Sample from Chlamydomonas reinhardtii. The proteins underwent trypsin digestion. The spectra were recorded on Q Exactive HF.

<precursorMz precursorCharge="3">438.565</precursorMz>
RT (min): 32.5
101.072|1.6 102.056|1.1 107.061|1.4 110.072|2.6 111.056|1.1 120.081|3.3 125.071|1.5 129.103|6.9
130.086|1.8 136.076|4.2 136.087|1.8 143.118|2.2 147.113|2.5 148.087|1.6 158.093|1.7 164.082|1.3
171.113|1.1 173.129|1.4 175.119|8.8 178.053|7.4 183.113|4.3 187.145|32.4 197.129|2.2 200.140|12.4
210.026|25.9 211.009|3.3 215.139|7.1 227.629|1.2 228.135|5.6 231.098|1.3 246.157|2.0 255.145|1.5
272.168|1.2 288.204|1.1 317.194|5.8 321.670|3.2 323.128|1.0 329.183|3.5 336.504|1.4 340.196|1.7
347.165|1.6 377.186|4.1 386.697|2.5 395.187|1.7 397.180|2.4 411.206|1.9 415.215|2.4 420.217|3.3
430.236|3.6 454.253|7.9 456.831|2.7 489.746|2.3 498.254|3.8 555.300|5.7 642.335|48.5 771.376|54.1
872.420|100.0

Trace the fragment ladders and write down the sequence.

Precursor m/z 438.565, charge 3+, neutral mass 1312.673 Da.

Beginning at water plus a proton (19.018), read the y ions from the C-terminus:
y1 175.119: +156.101 = R
y2 246.157: +71.038 = A
y3 317.194: +71.037 = A
y4 454.253: +137.059 = H
y5 555.300: +101.047 = T
y6 642.335: +87.035 = S
y7 771.376: +129.041 = E
y8 872.420: +101.044 = T
Intact peptide (MH+) less the final y ion: 441.26 = a gap (residues unknown)

b ions in order from the N-terminus, measured from a proton (1.007):
b2 215.139: +214.132 = a gap, perhaps L/I + T
b3 329.183: +114.044 = N

From b 329.183, y 872.420 and the neutral mass: 113.08 = L/I

Reading, N- to C-terminus: [gap 214.132]NLTESTHAAR (unresolved stretches are given as masses). L is written for L/I.

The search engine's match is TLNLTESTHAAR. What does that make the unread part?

- TL: calculated 214.132, observed 214.132
Whole peptide: calculated 1312.674 Da, measured 1312.673.

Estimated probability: 0.99
Assignments:
- 102.056: E immonium
- 110.072: H immonium
- 158.093: y(1)-NH3
- 175.119: y(1)
- 187.145: a(2)
- 197.129: b(2)-H2O
- 200.140: int. LN-CO
- 215.139: b(2)
- 227.629: y(4)++
- 228.135: int. LN
- 231.098: int. TE
- 246.157: y(2)
- 317.194: y(3)
- 321.670: y(6)++
- 329.183: b(3)
- 377.186: y(7)-H2O++
- 454.253: y(4)
- 555.300: y(5)
- 642.335: y(6)
- 771.376: y(7)
- 872.420: y(8)